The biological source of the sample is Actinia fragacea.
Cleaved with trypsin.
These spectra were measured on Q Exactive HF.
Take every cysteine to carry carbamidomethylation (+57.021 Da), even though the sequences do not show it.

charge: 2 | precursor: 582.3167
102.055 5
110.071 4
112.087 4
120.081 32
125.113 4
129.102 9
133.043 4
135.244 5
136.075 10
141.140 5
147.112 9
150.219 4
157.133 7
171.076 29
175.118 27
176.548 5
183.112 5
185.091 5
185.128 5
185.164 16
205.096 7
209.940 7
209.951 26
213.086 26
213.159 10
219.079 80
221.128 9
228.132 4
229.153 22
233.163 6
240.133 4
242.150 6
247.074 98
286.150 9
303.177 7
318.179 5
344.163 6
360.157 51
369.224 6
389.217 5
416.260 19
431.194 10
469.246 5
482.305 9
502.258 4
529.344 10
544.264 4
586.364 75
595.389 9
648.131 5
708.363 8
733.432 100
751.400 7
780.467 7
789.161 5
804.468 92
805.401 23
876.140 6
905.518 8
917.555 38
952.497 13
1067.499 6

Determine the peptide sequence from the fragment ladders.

Neutral mass 1162.619 Da (precursor m/z 582.3167, 2+).

y series, C-terminal end first, starting from the mass of water plus a proton (19.018):
y1 175.118: +156.100 = R
y2 303.177: +128.059 = Q
y3 416.260: +113.083 = L/I
y4 529.344: +113.084 = L/I
y5 586.364: +57.020 = G
y6 733.432: +147.068 = F
y7 804.468: +71.036 = A
y8 917.555: +113.087 = L/I
Gap from the last y ion to MH+: 246.07 = a gap consistent with D + M

b ladder from the N-terminus, baseline proton = 1.007:
b2 247.074: +246.067 = a gap consistent with D + M
b3 360.157: +113.083 = L/I
b4 431.194: +71.037 = A

Sequence with mass gaps: [246.067 Da]LAFGLLQR. L stands for leucine or isoleucine, which have the same mass.

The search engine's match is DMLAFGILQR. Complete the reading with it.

DM accounts for the 246.067 gap (calc. 246.067).
Its calculated mass is 1162.617 Da, and the precursor gives 1162.619.

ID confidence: 0.99
Ion assignments: R-NH3 immonium = 112.087, F immonium = 120.081, LA-CO internal = 157.133, y1 = 175.118, LA internal = 185.128, FG internal = 205.096, a2 = 219.079, LQ internal = 242.150, b2 = 247.074, y2-NH3 = 286.150, y2 = 303.177, FGI internal = 318.179, b3 = 360.157, LAFG internal = 389.217, y3 = 416.260, b4 = 431.194, y4 = 529.344, y5 = 586.364, y6 = 733.432, y7 = 804.468, y8 = 917.555